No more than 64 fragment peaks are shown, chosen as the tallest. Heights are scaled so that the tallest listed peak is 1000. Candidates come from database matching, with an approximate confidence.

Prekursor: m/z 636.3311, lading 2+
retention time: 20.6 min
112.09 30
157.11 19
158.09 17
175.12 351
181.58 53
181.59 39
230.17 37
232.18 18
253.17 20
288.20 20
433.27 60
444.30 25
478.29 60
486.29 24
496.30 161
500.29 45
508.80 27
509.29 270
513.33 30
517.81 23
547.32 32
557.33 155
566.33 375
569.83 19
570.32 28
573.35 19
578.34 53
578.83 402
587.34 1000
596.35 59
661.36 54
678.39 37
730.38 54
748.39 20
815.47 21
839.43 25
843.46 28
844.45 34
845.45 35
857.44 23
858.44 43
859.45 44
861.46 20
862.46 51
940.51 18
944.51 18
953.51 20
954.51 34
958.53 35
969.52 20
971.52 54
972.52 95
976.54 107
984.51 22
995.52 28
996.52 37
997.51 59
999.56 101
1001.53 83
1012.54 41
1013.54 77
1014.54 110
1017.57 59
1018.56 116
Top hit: [TMTpro]-QNNS[Phospho]IRR - 99%
Elemental formula: C42[13C]7H88N17[15N]2O18P
Bonds covered: 5 of 6
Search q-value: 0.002
From protein: Uncharacterized protein (PF3D7_1308000, C0H5A5)
Protein positions: 191-197
Species: Plasmodium falciparum
Observed mass: 1270.648 Da
Order not fixed by the main ion series: I5-R6
Assigned peaks: {"R-NH3 immonium": 112.09, "y1-H2O": 157.11, "y1-NH3": 158.09, "y1": 175.12, "b1": 433.27, "y3": 444.30, "b6-H3PO4^2": 500.29, "y4-H3PO4": 513.33, "b2": 547.32, "p-H3PO4^2": 587.34, "b3": 661.36, "b4-H3PO4": 730.38, "b5-H3PO4": 843.46, "b6-H3PO4": 999.56}

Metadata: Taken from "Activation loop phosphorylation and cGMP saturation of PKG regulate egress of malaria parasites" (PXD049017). The sample was taken from Plasmodium falciparum 3D7. The sample: strain: 3D7; material: schizonts; treatment: compound 2 for 2 h then washout for 15 min; extract: phosphopeptides (SMOAC TiO2 and Fe-NTA), high pH reversed-phase fraction; tmt mix: PKG-GFP control, pkg T695A and pkg T695E lines (rapamycin treated), 3 biological x 2 technical replicates; fraction: 4. Digestion was done with trypsin. Acquisition: HCD on Orbitrap Eclipse.